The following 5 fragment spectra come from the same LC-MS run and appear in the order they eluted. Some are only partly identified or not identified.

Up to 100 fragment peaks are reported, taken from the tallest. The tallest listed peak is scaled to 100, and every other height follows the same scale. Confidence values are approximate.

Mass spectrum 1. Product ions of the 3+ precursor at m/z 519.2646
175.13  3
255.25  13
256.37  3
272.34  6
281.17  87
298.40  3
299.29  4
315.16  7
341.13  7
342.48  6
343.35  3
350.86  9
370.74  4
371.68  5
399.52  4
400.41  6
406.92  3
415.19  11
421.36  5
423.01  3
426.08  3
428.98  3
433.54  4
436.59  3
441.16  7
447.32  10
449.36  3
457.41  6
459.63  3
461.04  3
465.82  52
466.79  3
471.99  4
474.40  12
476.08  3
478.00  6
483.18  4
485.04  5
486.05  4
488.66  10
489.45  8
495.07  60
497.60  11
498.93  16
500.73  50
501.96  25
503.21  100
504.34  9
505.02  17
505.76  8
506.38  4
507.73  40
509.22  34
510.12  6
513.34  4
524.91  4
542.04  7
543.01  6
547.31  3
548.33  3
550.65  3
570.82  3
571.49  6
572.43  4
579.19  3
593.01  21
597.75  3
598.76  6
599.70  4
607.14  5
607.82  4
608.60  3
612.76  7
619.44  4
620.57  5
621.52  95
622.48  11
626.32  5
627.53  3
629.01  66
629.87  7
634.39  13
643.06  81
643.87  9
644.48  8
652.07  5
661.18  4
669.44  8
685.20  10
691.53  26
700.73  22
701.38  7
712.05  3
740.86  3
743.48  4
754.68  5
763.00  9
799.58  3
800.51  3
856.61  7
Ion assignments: 621.52 -> y16^2; 643.06 -> b17^2; 691.53 -> b18^2; 593.01 -> y15^2; 685.20 -> y9; 350.86 -> b7^2; 315.16 -> b3; 175.13 -> y1
Hits:
  SGR[Methyl]GTGR[Methyl]GGGGGGGGGAPR (probable)
Monoisotopic mass: 1554.7723 Da; Bonds covered: 6 of 18; Source protein: Serine/arginine-rich splicing factor 1 (SRSF1, Q07955)

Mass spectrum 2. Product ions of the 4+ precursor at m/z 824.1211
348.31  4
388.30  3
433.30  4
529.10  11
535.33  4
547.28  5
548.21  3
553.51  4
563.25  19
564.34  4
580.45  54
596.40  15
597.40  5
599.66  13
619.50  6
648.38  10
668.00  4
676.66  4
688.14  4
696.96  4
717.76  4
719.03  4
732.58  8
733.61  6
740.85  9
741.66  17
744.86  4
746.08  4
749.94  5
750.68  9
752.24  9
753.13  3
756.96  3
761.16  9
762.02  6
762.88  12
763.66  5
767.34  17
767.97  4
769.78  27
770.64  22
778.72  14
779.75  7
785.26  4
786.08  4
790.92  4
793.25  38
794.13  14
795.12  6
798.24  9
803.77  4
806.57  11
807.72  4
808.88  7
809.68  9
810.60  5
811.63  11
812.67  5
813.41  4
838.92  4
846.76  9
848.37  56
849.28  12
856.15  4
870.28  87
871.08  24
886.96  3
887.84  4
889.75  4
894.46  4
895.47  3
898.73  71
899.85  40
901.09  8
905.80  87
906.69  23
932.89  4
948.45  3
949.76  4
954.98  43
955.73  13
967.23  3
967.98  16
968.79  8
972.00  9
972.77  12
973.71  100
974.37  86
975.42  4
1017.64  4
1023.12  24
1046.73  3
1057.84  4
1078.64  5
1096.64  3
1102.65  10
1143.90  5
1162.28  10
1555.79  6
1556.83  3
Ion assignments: none
Hits: unknown

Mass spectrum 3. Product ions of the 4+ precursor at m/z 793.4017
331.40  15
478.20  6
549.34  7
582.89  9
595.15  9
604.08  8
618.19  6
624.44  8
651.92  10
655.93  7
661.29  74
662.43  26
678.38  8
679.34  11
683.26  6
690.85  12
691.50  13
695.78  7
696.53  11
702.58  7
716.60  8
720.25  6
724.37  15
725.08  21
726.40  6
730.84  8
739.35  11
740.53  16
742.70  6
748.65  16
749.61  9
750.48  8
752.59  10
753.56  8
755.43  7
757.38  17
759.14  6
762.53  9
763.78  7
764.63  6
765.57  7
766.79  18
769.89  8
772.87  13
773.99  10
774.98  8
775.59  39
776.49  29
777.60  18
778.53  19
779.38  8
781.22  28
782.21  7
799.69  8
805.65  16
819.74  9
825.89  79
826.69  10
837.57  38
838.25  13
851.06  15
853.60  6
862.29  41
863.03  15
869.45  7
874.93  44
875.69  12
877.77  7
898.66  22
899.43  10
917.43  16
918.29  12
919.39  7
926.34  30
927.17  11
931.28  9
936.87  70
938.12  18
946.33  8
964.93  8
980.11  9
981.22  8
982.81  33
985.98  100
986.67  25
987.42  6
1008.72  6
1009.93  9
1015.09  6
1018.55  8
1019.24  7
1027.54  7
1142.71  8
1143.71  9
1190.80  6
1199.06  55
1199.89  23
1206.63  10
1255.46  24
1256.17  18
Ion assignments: 985.98 -> y26^3; 825.89 -> y22^3; 661.29 -> y5; 936.87 -> y25^3; 1199.06 -> b22^2; 874.93 -> y23^3; 862.29 -> y15^2; 837.57 -> b23^3; 982.81 -> y17^2; 926.34 -> y16^2; 781.22 -> b14^2; 662.43 -> y5 M+1; 898.66 -> y24^3; 757.38 -> y6-17; 331.40 -> y5^2; 724.37 -> b13^2; 679.34 -> b6-17 or y18^3; 1206.63 -> b11; 678.38 -> b6-18; 604.08 -> b11^2; 1142.71 -> y10; 549.34 -> b5; 1027.54 -> y9-18; 1015.09 -> b18^2; 478.20 -> b4
Hits:
  TNFDAFPDKVAIQLN[Deamidated]DTHPSLAIPELM[Oxidation]R (likely)
  TNFDAFPDKVAIQ[Deamidated]LNDTHPSLAIPELM[Oxidation]R (unlikely)

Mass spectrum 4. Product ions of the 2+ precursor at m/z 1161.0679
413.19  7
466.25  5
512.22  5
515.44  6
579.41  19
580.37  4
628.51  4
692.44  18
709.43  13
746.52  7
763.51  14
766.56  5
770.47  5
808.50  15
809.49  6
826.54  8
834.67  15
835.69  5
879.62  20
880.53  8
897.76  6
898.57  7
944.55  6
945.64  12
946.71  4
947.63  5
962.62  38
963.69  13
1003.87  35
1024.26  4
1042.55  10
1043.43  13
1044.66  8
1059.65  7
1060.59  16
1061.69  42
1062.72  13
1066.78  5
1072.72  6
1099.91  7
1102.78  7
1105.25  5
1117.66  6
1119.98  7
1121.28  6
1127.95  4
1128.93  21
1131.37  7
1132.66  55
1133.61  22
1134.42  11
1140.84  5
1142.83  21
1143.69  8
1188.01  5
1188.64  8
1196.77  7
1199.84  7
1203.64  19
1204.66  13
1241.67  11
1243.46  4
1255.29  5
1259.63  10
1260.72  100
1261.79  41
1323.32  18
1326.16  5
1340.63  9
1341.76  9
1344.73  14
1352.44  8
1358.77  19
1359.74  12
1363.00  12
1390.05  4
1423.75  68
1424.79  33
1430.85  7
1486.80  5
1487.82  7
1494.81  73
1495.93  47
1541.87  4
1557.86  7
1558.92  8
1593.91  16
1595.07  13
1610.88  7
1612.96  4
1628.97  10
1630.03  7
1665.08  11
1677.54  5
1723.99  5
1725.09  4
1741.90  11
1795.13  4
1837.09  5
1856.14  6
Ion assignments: 1260.72 -> y13; 1494.81 -> y15; 1423.75 -> y14; 1132.66 -> y11; 1495.93 -> y15 M+1; 1061.69 -> y10; 1261.79 -> y13 M+1; 962.62 -> y9; 1003.87 -> y20^2; 1424.79 -> y14 M+1; 1133.61 -> y11 M+1; 879.62 -> b9-18; 1358.77 -> b14; 579.41 -> y5; 1203.64 -> y12; 692.44 -> y6; 1060.59 -> b10; 1593.91 -> y16; 834.67 -> y8; 808.50 -> b8-18; 763.51 -> y7; 709.43 -> b7-18; 963.69 -> y9 M+1; 1062.72 -> y10 M+1; 1043.43 -> b10-17; 1595.07 -> y16 M+1; 1204.66 -> y12 M+1; 945.64 -> y9-17; 1359.74 -> b14 M+1; 1741.90 -> b18; 1241.67 -> b13-18; 1665.08 -> y17; 1042.55 -> b10-18; 1259.63 -> b13; 1628.97 -> b17; 1188.64 -> b12; 826.54 -> b8; 1558.92 -> b16 M+1; 1610.88 -> b17-18; 746.52 -> y7-17; 1630.03 -> b17 M+1; 1557.86 -> b16; 944.55 -> y9-18; 1117.66 -> b11; 1723.99 -> b18-18; 466.25 -> y4; 1486.80 -> b15; 1837.09 -> b19-18; 835.69 -> y8 M+1; 580.37 -> y5 M+1; 1725.09 -> b18-18 M+1; 946.71 -> y9-17 M+1; 628.51 -> a6
Hits:
  SINPDEAVAYGAAVQAAILM[Oxidation]GDK picked at isotope +1 (probable)
Monoisotopic mass: 2319.1417 Da; Bonds covered: 15 of 22

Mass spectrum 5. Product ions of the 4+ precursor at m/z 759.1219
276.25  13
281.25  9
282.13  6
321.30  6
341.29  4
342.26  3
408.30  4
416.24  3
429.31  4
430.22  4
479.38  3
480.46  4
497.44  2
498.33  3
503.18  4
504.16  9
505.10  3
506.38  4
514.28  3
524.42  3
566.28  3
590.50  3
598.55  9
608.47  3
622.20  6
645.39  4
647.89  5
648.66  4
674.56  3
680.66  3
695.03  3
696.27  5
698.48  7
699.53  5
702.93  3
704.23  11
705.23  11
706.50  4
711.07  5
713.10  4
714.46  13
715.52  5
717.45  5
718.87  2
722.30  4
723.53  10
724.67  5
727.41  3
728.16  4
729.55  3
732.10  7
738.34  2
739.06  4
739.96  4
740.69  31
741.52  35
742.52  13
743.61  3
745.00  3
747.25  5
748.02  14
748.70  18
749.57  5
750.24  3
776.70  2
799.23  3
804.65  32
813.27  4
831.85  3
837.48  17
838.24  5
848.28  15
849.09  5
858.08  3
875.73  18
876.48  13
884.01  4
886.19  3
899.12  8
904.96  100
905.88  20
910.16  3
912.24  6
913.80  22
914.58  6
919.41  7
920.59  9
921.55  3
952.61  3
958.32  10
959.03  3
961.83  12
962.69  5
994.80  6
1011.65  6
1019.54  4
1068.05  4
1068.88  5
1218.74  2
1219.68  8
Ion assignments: 904.96 -> y25^3; 804.65 -> y15^2 or y22^3; 837.48 -> y23^3; 848.28 -> y16^2; 748.02 -> y14^2; 276.25 -> y2; 714.46 -> y6-18; 961.83 -> y18^2; 958.32 -> y26^3; 598.55 -> y11^2; 622.20 -> b5; 715.52 -> y6-18 M+1
Hits:
  C[Carbamidomethyl]C[Carbamidomethyl]SDVFN[Deamidated]QVVKSISIVGSYVGNRADTR picked at isotope +1 (likely)
  C[Carbamidomethyl]C[Carbamidomethyl]SDVFNQ[Deamidated]VVKSISIVGSYVGNRADTR picked at isotope +1 (unlikely)
  C[Carbamidomethyl]C[Carbamidomethyl]SDVFNQVVKSISIVGSYVGNRADTR picked at isotope +2 (unlikely)
Source protein: Alcohol dehydrogenase 1 (ADH1, P00330)

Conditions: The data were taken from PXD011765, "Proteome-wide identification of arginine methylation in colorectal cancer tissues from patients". The sample material stems from Homo sapiens. The sample: material: colon tumour tissue, pooled from 10 patients; clinical group: colorectal cancer stage II and III. The peptides result from digestion with trypsin. For these measurements the instrument was LTQ Orbitrap Velos and fragmentation was done by CID. Fragment masses are of low resolution, good to about 0.5 m/z.